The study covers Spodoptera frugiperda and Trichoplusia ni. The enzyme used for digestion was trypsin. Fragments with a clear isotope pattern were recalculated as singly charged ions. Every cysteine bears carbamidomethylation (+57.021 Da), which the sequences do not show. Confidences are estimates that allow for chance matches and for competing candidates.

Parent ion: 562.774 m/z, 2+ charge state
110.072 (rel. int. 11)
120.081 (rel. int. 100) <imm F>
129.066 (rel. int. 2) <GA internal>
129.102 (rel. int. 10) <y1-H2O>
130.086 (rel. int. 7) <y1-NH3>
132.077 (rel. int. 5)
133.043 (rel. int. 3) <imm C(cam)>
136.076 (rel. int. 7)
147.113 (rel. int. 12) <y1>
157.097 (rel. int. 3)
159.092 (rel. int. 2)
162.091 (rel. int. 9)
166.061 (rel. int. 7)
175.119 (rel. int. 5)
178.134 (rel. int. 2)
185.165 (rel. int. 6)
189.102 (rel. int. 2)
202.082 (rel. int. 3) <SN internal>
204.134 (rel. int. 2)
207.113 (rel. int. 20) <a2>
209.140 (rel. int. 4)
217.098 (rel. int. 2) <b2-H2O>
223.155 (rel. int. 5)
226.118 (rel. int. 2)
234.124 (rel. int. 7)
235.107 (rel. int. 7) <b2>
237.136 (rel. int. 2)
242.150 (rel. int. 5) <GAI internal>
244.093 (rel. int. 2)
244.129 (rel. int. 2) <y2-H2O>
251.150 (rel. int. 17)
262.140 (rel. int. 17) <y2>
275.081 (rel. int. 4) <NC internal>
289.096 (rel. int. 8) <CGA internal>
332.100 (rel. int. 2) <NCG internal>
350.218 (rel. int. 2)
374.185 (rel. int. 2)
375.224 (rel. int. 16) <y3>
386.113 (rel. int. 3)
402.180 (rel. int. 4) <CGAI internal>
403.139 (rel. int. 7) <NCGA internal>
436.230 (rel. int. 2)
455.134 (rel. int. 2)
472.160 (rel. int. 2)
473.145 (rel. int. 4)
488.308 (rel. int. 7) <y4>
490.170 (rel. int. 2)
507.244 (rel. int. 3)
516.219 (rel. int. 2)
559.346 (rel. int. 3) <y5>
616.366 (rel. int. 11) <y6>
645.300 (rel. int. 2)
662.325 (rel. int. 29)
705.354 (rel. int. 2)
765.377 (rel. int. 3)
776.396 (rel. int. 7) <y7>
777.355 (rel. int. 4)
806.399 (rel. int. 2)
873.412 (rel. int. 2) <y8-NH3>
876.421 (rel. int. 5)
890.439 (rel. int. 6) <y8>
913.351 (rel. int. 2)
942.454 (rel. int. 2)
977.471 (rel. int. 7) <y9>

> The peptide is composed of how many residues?
It contains 10 residues.

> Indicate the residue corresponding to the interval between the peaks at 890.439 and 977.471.
They sit 87.032 apart, and that matches serine (S) (residue mass 87.032).

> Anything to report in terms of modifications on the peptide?
No modification to report.

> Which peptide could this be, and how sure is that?
FSNCGAILDK (0.99)

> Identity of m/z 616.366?
At m/z 616.366 the ion is y6, which denotes the last 6 residues (GAILDK), charge 1+.

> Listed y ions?
y1, y2, y3, y4, y5, y6, y7, y8 and y9.

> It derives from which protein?
Nucleoporin NUP53 (LOC118282392, A0A9R0DLH2, Spodoptera frugiperda), residues 198 to 207; number of other genes with the same peptide: 2.